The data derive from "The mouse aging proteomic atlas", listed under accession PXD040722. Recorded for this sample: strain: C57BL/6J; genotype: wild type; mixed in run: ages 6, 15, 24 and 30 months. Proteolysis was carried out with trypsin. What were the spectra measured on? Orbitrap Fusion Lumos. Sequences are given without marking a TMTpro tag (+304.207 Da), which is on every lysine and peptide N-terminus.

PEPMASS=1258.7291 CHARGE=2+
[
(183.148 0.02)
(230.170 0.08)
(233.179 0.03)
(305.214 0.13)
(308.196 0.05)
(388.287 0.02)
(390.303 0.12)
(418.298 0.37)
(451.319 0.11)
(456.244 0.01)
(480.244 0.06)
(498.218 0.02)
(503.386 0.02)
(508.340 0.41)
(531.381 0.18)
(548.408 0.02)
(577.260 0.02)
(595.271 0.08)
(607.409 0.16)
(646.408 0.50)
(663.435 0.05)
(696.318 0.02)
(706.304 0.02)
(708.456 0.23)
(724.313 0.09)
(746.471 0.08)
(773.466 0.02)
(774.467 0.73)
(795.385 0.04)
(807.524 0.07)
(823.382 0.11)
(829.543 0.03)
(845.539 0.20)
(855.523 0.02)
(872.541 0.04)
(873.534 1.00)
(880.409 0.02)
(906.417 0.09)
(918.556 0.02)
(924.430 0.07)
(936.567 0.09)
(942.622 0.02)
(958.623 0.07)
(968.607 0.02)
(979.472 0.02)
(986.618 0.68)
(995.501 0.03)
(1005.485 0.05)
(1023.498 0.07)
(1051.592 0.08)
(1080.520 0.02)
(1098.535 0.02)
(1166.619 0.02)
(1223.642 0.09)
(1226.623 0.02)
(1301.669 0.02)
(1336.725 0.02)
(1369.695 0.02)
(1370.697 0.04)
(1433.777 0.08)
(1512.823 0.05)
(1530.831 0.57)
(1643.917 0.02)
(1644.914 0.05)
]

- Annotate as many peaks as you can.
  * 305.214 = cleaved tag
* 308.196 = int(IPP)
* 390.303 = a1
* 418.298 = b1
* 451.319 = y1
* 456.244 = int(LDQV)
* 480.244 = int(PPIGD)
* 498.218 = int(PIGDD)
* 503.386 = a2
* 508.340 = y2
* 531.381 = b2
* 595.271 = int(PPIGDD)
* 607.409 = y3
* 646.408 = b3
* 708.456 = y4
* 746.471 = a4
* 774.467 = b4
* 807.524 = y5
* 845.539 = a5
* 855.523 = b5-H2O
* 873.534 = b5
* 918.556 = y6-H2O
* 936.567 = y6
* 958.623 = a6
* 968.607 = b6-H2O
* 986.618 = b6
* 1051.592 = y7
* 1166.619 = y8
* 1223.642 = y9
* 1336.725 = y10
* 1433.777 = y11
* 1512.823 = y12-H2O
* 1530.831 = y12
* 1643.917 = y13

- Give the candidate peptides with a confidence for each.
  LLDQVIPPIGDDEVTVGK - secure

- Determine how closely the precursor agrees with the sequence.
  The calculated value is m/z 1258.7270, and the resulting error is +1.7 ppm.

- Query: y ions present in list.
  y1, y2, y3, y4, y5, y6, y7, y8, y9, y10, y11, y12 and y13.